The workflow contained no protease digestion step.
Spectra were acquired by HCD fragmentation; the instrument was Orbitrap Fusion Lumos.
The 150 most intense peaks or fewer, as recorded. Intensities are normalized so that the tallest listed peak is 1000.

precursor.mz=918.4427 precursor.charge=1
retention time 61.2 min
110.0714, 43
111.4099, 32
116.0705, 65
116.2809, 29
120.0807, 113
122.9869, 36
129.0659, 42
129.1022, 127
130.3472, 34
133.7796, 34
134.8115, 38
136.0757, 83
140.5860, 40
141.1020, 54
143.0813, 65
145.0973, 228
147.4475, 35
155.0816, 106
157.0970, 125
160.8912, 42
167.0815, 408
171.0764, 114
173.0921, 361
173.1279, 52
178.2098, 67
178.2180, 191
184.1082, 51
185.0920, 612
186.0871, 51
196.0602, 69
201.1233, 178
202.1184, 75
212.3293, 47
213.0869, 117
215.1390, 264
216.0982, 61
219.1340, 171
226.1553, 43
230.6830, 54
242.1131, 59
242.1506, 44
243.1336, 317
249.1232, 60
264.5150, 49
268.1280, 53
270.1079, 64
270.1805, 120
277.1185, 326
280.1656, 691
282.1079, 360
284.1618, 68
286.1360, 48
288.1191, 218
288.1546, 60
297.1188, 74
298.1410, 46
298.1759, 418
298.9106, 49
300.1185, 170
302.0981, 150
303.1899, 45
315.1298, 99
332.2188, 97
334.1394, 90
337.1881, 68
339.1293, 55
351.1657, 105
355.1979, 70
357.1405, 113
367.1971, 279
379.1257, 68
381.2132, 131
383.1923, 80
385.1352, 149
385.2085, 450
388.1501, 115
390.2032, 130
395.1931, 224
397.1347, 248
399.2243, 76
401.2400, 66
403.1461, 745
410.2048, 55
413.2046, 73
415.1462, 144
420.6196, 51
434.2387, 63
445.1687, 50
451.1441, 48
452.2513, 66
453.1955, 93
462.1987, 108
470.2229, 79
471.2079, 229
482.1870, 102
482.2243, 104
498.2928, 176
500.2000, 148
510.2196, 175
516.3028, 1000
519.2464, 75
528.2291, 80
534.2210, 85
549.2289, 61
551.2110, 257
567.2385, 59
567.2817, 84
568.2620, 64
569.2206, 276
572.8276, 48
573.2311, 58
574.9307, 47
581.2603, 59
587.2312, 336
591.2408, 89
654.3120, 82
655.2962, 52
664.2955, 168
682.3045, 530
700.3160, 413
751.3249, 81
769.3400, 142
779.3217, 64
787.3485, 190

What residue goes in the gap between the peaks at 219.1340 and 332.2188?
A gap of 113.0848 fits leucine or isoleucine (L/I), residue mass 113.0841.

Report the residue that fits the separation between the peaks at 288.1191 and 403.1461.
The gap amounts to 115.0270; the matching residue is aspartate (D) at residue mass 115.0269.

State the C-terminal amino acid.
Leucine or isoleucine (L/I)

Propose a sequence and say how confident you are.
TADDPSLSL, high

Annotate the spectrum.
m/z 516.3028: y(5)
m/z 403.1461: b(4)
m/z 280.1656: int PSL-H2O
m/z 682.3045: b(7)-H2O
m/z 385.2085: int PSLS
m/z 298.1759: int PSL
m/z 700.3160: b(7)
m/z 173.0921: b(2)
m/z 282.1079: int DPS-H2O
m/z 587.2312: b(6)
m/z 569.2206: b(6)-H2O
m/z 145.0973: a(2)
m/z 288.1191: b(3)
m/z 787.3485: b(8)
m/z 201.1233: y(2)-H2O
m/z 498.2928: y(5)-H2O
m/z 219.1340: y(2)
m/z 300.1185: int DPS
m/z 302.0981: int ADD
m/z 385.1352: b(4)-H2O
m/z 500.2000: b(5)
m/z 415.1462: int DDPS
m/z 769.3400: b(8)-H2O
m/z 482.1870: b(5)-H2O
m/z 332.2188: y(3)
m/z 413.2046: int DPSL
m/z 401.2400: y(4)-H2O
m/z 288.1546: int SLS